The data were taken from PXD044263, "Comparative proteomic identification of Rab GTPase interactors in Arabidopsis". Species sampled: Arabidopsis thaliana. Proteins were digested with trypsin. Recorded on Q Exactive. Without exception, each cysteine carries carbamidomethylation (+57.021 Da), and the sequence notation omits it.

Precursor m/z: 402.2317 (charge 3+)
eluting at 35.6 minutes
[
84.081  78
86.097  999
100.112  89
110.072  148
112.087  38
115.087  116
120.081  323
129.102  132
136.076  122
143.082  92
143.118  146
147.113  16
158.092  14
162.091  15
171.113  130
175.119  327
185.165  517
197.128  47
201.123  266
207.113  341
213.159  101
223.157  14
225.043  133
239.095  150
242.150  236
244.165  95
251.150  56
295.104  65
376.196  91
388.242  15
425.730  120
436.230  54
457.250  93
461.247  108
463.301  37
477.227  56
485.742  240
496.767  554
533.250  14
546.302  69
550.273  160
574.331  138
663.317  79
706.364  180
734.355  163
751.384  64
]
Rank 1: LVAAVAYEGRR
Probability: 0.99
Intensity explained: 58%
Cleavages seen: 7 of 10
Neutral mass: 1203.673 Da
Stretches of unproven order: A6-E8, G9-R10
Annotated peaks: imm. L/I (86.097), imm. R-NH3 (112.087), AA-CO internal (115.087), imm. Y (136.076), AA internal (143.082), VA-CO internal (143.118), y1-NH3 (158.092), VA internal (171.113), y1 (175.119), a2 (185.165), b2 (213.159), VAA internal (242.150), y6++ (376.196), y3 (388.242), y7++ (425.730), y8++ (461.247), y9++ (496.767), y10++ (546.302), y5-NH3 (663.317), y6-NH3 (734.355), y6 (751.384)